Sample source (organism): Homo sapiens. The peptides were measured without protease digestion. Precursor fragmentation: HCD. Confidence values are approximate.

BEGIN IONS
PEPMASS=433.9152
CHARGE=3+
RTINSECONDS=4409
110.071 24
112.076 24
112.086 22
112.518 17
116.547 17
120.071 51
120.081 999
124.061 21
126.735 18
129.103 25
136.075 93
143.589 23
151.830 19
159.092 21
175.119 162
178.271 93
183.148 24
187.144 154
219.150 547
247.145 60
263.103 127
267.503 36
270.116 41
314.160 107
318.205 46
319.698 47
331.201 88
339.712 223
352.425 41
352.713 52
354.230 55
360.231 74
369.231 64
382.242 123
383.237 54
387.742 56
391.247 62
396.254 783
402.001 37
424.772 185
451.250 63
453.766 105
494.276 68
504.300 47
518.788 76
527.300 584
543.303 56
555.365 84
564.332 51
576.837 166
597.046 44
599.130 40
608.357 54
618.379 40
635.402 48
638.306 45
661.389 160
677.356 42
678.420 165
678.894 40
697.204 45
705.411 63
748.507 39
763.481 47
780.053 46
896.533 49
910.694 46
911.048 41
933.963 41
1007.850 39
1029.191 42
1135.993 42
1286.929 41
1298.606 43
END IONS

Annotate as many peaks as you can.
175.119 = y1 +R, 678.420 = y5, 339.712 = y5 2+, 396.254 = y6 2+ +L, 453.766 = y7 2+ +D, 527.300 = y8 2+ +F, 576.837 = y9 2+ +V, 247.145 = b2 +FV, 451.250 = y3-NH3, 564.332 = y4-NH3, 661.389 = y5-NH3, 331.201 = y5-NH3 2+, 387.742 = y6-NH3 2+, 518.788 = y8-NH3 2+, 219.150 = a2, 263.103 = int(FD), 110.071 = immonium H, 112.086 = immonium R-NH3, 120.081 = immonium F

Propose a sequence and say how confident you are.
FVFDLPIHRR
Confidence: near certain

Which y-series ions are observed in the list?
y1, y5, y6, y7, y8 and y9.

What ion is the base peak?
At m/z 120.081: immonium F, corresponding to the immonium ion of phenylalanine.